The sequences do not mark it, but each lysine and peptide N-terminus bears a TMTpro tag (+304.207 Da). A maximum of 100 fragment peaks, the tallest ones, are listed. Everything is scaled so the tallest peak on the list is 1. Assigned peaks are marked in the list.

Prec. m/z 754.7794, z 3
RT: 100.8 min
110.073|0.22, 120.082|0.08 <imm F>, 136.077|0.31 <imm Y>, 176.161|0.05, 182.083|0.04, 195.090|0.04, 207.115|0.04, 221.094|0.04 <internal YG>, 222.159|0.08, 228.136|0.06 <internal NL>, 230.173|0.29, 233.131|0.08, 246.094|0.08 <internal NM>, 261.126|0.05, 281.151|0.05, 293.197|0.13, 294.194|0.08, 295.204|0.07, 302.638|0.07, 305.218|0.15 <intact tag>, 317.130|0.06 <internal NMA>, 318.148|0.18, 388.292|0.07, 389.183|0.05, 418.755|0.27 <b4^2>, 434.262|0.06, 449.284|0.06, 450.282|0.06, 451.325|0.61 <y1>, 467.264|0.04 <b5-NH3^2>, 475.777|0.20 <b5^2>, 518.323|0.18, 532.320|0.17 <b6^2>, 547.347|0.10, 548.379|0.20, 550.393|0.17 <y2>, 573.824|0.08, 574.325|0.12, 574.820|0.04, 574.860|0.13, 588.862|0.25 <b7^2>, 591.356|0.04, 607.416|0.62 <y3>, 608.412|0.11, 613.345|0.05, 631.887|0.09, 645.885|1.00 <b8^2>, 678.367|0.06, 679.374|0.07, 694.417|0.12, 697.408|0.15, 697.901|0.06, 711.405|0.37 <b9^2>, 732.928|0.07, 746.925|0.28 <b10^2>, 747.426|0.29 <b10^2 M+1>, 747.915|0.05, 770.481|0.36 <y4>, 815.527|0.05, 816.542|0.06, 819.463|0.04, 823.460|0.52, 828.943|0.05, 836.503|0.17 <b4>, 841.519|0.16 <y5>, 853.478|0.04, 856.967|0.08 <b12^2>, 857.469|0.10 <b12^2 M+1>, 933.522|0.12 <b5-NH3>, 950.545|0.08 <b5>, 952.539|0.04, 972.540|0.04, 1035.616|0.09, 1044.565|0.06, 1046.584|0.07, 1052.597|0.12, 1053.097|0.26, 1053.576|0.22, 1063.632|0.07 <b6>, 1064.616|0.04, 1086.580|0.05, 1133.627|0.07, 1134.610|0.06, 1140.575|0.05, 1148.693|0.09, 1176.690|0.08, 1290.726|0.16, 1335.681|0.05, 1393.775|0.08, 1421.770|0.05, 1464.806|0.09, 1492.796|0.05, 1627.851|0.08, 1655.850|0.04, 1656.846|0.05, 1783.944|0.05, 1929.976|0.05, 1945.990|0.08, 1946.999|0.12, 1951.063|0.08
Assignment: FRLDNLLNMAYGVK (prob. 0.99)
Precursor error: +13.8 ppm; Bonds covered: 10 of 13; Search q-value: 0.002; Observed mass: 2261.316 Da; Order not fixed by the main ion series: F1-D4

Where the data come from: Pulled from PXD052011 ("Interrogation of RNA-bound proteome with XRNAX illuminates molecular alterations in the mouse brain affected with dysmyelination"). This one is from Mus musculus. Protease for the digest: trypsin. Note that the data were acquired on Q Exactive HF-X with HCD fragmentation.